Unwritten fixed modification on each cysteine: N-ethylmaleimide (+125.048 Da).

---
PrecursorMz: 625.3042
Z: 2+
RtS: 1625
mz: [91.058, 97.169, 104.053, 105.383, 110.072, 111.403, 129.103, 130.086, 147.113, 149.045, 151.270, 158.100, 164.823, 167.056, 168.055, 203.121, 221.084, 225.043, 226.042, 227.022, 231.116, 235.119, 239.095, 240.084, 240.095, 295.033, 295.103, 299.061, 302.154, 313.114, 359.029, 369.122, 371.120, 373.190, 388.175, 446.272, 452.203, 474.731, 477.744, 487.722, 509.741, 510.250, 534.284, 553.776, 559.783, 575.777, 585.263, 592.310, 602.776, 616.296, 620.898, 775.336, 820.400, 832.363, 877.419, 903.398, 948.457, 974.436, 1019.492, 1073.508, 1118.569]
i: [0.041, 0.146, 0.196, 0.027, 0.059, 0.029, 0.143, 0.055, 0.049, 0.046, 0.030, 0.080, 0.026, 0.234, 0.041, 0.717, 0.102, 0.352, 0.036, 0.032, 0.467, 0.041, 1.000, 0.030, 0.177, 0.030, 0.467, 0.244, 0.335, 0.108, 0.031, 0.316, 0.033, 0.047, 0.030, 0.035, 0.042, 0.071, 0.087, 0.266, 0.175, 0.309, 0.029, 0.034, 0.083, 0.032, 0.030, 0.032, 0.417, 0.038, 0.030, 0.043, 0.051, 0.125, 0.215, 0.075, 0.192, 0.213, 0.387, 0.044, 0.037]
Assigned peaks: none
Match: none found

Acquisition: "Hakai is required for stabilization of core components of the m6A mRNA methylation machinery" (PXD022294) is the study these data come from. The sample is from Drosophila melanogaster. Digested with trypsin. The spectra come from Q Exactive Plus, and fragmentation was by HCD.